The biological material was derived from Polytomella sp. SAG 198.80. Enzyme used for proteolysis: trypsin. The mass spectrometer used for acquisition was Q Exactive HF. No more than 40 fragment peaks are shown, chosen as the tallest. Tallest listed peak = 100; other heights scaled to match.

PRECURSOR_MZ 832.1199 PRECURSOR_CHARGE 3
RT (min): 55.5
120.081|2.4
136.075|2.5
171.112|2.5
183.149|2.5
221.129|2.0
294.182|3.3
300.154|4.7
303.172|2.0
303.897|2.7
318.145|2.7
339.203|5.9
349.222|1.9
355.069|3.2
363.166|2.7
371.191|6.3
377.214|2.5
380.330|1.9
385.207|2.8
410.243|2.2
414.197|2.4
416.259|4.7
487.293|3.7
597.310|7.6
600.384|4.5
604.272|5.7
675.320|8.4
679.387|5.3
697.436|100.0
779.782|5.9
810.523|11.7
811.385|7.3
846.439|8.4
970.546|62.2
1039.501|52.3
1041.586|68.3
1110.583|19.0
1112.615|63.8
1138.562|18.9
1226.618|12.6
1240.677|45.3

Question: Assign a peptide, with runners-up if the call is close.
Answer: AVEALGYAAPTPIQAAC(+57.02)IPLALAGR (very strong, 99%)

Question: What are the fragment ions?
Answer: 136.075 immonium Y; 171.112 b2; 300.154 b3; 303.172 y3; 339.203 int. PIQ; 349.222 y7^2+; 363.166 int. GYAA; 371.191 b4; 416.259 y4; 487.293 y5; 600.384 y6; 697.436 y7; 810.523 y8; 846.439 b9; 970.546 y9; 1041.586 y10; 1112.615 y11; 1240.677 y12

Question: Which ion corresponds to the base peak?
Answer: m/z 697.436 is due to y7, that is, the last 7 residues (PLALAGR), charge 1+.

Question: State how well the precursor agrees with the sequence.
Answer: The computed m/z is 832.1211; the error is therefore -1.4 ppm.